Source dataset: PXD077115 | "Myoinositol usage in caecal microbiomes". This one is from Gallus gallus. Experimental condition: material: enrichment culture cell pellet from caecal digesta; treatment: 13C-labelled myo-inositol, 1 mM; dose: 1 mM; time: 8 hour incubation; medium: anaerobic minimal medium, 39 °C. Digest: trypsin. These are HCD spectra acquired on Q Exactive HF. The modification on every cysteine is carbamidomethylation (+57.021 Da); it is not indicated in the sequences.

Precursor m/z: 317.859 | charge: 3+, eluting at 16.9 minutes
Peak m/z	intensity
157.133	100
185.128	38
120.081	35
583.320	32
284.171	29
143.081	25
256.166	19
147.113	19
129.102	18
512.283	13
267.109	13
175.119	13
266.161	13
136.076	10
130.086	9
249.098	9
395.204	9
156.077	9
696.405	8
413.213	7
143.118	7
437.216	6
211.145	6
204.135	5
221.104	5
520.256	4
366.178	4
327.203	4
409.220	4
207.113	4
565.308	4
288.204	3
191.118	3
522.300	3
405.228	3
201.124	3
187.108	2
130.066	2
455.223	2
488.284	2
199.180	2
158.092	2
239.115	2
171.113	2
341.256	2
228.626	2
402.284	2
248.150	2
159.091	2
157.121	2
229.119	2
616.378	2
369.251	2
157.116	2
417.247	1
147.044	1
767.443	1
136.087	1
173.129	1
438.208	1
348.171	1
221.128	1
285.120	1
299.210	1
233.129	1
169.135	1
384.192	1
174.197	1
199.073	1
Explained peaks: y1 +K at 147.11, y2 +H at 284.17, y3 +E at 413.21, y3^2 at 207.11, y4 +V at 512.28, y5 +A at 583.32, y6 +L at 696.41, y7 +A at 767.44, b2 +LA at 185.13, b3 +A at 256.17, b4 +L at 369.25, y1-H2O at 129.10, y1-NH3 at 130.09, y2-H2O at 266.16, y3-H2O at 395.20, y5-H2O at 565.31, a2 at 157.13, a4 at 341.26, internal AA at 143.08, internal AV-CO at 143.12, internal AV at 171.11, internal VE-CO at 201.12, internal VE at 229.12, internal EH-CO at 239.12, internal EH-H2O at 249.10, internal EH at 267.11, internal AALA at 327.20, internal VEH at 366.18, internal AVEH at 437.22
Interpretation: LAALAVEHK [very high, 99%]
Intensity explained: 74%
Backbone bonds with an ion: 7 of 8
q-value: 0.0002
Observed mass: 950.555 Da